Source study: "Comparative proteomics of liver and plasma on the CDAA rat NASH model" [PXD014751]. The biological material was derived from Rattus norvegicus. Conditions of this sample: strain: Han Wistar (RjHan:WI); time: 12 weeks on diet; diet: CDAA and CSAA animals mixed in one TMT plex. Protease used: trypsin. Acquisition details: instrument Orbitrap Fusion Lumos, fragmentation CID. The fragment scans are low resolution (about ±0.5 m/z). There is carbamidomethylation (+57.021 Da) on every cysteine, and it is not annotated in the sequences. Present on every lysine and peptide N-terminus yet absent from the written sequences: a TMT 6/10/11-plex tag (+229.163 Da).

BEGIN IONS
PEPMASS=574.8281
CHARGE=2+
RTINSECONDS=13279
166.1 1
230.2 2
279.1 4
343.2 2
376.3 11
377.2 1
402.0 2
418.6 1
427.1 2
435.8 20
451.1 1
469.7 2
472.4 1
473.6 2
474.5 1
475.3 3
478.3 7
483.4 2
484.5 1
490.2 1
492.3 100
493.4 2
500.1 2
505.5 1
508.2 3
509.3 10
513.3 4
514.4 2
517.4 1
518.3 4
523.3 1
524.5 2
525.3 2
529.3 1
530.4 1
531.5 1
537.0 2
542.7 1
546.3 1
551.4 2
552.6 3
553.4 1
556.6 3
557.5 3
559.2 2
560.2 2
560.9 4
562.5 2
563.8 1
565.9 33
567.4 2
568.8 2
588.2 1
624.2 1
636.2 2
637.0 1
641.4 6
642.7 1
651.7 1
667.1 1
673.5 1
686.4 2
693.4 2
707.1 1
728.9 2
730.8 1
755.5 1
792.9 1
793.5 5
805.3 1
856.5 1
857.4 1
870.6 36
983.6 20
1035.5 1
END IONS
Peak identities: 279.1 [y2]; 376.3 [y3-H2O]; 377.2 [y3-H2O isotope]; 508.2 [y4]; 513.3 [b3]; 565.9 [precursor-H2O++]; 636.2 [y5]; 641.4 [b4]; 870.6 [b6]; 983.6 [b7]
Peptide call: LGLQNDLF
How sure: 99%
Modified residues: only the fixed ones
Monoisotopic mass: 1147.6440 Da
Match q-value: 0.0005
Source protein: Aminopeptidase (Npepps, F1M9V7)
Species: Rattus norvegicus
Measured neutral mass: 1147.642 Da
Peptide ends: one end was not made by the enzyme